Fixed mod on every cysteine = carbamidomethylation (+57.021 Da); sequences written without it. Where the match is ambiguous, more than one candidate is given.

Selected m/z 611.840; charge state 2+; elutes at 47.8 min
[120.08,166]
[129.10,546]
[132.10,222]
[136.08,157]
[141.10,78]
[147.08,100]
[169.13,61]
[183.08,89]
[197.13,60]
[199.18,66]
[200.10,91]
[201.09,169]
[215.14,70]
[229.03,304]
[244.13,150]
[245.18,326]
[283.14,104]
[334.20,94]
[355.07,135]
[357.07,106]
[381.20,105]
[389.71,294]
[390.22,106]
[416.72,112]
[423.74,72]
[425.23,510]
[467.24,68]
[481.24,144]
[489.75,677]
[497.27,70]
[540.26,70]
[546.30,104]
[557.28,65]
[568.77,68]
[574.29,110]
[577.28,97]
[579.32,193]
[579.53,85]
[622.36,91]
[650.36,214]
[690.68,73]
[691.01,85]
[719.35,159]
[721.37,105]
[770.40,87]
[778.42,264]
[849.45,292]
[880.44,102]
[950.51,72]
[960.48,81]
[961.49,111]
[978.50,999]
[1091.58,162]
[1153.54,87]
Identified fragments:
y1: 132.10
int AQ: 200.10
int AE: 201.09
y2: 245.18
b7-NH3++: 381.20
b7++: 389.71
b8-NH3++: 416.72
b8++: 425.23
b9-NH3++: 481.24
b9++: 489.75
b10++: 546.30
b5: 579.32
b6: 650.36
b7: 778.42
b8: 849.45
b9-H2O: 960.48
b9: 978.50
b10: 1091.58
Best hit: KEHALAQAELL
Reliability: 0.99
Chemical formula: C54H91N15O17
Calculated monoisotopic mass: 1221.6717 Da
Bond coverage: 6 of 10
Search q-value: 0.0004
Protein match: Secretory carrier-associated membrane protein 1 (SCAMP1, O15126)
Residues: 78-88
Taxon: Homo sapiens
Precursor neutral mass: 1221.665 Da

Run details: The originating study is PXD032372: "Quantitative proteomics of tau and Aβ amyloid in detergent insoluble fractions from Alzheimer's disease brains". Taxonomy: Homo sapiens. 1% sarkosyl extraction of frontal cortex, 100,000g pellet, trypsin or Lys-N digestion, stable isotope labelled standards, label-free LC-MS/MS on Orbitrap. Recorded for this sample: material: frontal cortex; clinical group: Alzheimer's disease. For digestion, Lys-N was used. MS2 spectra: HCD, acquired on Orbitrap Eclipse.